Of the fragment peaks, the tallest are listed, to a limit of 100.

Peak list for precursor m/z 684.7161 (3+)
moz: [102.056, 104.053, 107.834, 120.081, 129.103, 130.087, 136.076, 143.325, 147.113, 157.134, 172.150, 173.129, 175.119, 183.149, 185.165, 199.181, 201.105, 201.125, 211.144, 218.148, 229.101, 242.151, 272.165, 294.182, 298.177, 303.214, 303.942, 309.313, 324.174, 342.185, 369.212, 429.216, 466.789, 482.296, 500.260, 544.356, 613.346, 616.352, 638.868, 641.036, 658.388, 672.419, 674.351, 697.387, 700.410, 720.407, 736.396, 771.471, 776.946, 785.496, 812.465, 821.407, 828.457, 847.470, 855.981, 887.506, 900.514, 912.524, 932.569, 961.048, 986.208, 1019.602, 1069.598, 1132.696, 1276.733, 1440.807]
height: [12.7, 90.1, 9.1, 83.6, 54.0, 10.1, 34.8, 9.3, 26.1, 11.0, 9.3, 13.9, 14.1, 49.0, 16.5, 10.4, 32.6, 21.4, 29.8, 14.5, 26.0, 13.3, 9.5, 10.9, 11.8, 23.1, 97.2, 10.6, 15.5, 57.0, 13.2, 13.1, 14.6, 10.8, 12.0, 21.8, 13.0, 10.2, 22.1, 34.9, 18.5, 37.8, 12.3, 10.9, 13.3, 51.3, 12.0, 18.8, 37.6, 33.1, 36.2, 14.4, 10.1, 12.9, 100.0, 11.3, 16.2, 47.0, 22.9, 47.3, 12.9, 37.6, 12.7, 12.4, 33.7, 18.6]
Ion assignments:
104.053	M immonium
120.081	F immonium
129.103	y1-H2O
130.087	y1-NH3
136.076	Y immonium
147.113	y1
173.129	internal LS-CO
183.149	internal PL-CO
201.105	a2
201.125	internal LS
211.144	internal PL
229.101	b2
242.151	internal LQ
298.177	internal PLS
303.214	y2
324.174	b3-H2O
342.185	b3
369.212	internal PLSA
429.216	b4
466.789	y7++
482.296	internal PLSAL
500.260	b5
544.356	y4
613.346	b6
638.868	y11++
641.036	y17+++
672.419	y5
720.407	y12++
776.946	y13++
785.496	y6
812.465	y14++
847.470	y15-NH3++
855.981	y15++
912.524	y16++
932.569	y7
961.048	y17++
1019.602	y8
1132.696	y9
1276.733	y11
Suggested sequence: MPLSALYGSLSFLQQLRK
Posterior probability: 99%
Modified residues: none; Share of listed intensity explained: 75%; Bond coverage: 15 of 17; Protein match: Gasdermin-C2 (Gsdmc2, Q2KHK6); Order taken from the database: G8-S9, Q15-L16

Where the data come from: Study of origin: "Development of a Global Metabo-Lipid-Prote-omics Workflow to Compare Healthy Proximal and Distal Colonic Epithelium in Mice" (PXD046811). The sample under study is from Mus musculus. Sample details: genotype: wild type; health: healthy. Digested with trypsin. MS instrument: Q Exactive HF-X | fragmentation: HCD.